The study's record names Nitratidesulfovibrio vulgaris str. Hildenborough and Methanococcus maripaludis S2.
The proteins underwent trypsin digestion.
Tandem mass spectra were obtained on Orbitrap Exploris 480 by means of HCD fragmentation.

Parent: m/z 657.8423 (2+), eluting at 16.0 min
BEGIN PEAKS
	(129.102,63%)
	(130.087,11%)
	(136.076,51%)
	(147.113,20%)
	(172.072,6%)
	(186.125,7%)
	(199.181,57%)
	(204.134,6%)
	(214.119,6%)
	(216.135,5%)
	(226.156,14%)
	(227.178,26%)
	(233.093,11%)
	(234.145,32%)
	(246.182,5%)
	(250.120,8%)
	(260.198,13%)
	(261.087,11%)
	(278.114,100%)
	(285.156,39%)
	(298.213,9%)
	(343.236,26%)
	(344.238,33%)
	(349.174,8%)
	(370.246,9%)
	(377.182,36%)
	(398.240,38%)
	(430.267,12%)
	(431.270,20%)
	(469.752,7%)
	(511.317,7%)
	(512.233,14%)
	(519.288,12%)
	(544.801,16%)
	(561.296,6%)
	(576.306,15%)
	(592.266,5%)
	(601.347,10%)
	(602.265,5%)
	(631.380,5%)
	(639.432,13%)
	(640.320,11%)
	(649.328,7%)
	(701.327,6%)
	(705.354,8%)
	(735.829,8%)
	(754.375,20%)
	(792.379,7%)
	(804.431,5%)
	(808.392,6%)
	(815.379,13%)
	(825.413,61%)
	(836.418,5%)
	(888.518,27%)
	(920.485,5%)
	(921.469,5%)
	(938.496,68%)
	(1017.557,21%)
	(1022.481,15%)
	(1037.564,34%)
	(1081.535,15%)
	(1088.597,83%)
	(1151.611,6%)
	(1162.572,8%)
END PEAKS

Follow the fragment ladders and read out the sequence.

The neutral mass of the precursor (m/z 657.8423, 2+) is 1313.670 Da.

y series (read from the C-terminus; start 19.018, water plus a proton):
y1 147.113: +128.095 = K
y2 234.145: +87.032 = S
y3 349.174: +115.029 = D
y4 512.233: +163.059 = Y
y6 754.375: +242.142 = perhaps E + L/I, or K + N (order unknown)
y7 825.413: +71.038 = A
y8 938.496: +113.083 = L/I
y9 1037.564: +99.068 = V
y10 1151.611: +114.047 = N
The gap from the last y ion to the whole peptide (MH+) is 163.07, which corresponds to Y

Reading the b ions from the N-terminus, with a proton (1.007) as the start:
b2 278.114: +277.107 = perhaps N + Y (order unknown)
b3 377.182: +99.068 = V
b? 1081.535: +704.353 = a gap, left open
From the last b ion to the whole peptide (MH+, less water): 215.13 = perhaps K + S (order unknown)

These steps get as far as YNVLA<gap 242.142>YDSK, leaving the gaps open. Read L as L or I.

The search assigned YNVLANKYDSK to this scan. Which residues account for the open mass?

242.142 = NK (calculated 242.138)
Peptide mass: 1313.662 Da (calculated).

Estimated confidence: 99%
Labelled peaks: 278.114 [b2], 938.496 [y8], 129.102 [y1-H2O], 825.413 [y7], 136.076 [immonium Y], 398.240 [internal NVLA], 377.182 [b3], 1037.564 [y9], 234.145 [y2], 754.375 [y6], 147.113 [y1], 1081.535 [b9], 576.306 [y10^2], 512.233 [y4], 519.288 [y9^2], 261.087 [b2-NH3], 130.087 [y1-NH3], 250.120 [a2], 349.174 [y3], 649.328 [p-NH3^2], 186.125 [internal NV-CO], 469.752 [y8^2], 1151.611 [y10], 214.119 [internal NV], 808.392 [y7-NH3], 216.135 [y2-H2O], 920.485 [y8-H2O], 921.469 [y8-NH3]
Probable second peptide in the scan: IIAEGTVNELKK, charge 2, m/z 657.88; its peaks: 227.178 [b2], 298.213 [b3], 631.380 [y5], 888.518 [y8], 1017.557 [y9], 1088.597 [y10]